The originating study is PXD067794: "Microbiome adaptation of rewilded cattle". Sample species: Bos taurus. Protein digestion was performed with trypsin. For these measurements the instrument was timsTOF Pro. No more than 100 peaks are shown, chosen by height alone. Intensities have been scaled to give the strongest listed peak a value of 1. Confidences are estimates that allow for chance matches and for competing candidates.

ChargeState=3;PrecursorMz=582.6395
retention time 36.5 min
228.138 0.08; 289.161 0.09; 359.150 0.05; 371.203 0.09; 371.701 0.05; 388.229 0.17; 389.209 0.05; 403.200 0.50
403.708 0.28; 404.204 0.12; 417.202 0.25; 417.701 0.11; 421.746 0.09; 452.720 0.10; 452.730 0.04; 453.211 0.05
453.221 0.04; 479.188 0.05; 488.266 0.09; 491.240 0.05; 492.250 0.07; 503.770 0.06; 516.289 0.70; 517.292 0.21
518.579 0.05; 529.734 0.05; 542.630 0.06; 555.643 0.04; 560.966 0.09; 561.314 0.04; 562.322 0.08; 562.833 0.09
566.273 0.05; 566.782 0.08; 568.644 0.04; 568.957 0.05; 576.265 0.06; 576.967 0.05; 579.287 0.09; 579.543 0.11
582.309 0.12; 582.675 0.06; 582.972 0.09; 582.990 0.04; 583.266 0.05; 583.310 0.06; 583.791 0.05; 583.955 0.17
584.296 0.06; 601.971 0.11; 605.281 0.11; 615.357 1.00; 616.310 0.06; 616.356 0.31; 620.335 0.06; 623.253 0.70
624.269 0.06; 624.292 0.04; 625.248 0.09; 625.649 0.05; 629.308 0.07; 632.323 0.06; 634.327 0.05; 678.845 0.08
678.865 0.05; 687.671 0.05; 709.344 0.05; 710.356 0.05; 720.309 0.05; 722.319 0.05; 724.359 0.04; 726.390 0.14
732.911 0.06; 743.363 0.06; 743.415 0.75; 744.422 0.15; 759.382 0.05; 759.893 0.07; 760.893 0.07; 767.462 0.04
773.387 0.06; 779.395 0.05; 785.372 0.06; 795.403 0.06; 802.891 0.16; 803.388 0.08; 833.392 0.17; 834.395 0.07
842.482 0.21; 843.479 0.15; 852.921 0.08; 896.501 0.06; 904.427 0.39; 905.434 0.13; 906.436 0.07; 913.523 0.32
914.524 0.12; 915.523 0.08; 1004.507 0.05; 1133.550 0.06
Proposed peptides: {"TVQM[Oxidation]M[Oxidation]PIAVQVQVNR": "near certain, 99%"}
Modified residues: oxidation on M4 and oxidation on M5
Precursor error: +0.1 ppm
Explained intensity: 52%
Neutral mass: 1744.897 Da
Peak identities: 289.161 [y2], 371.203 [y3-NH3], 388.229 [y3], 421.746 [y7^2], 516.289 [y4], 517.292 [y4+i], 576.967 [parent-NH3^3], 615.357 [y5], 616.356 [y5+i], 623.253 [b5], 720.309 [b6], 726.390 [y6-NH3], 743.415 [y6], 744.422 [y6+i], 773.387 [y13^2], 833.392 [b7], 834.395 [b7+i], 842.482 [y7], 843.479 [y7+i], 896.501 [y8-NH3], 904.427 [b8], 905.434 [b8+i], 906.436 [b8+2i], 913.523 [y8], 914.524 [y8+i], 915.523 [y8+2i]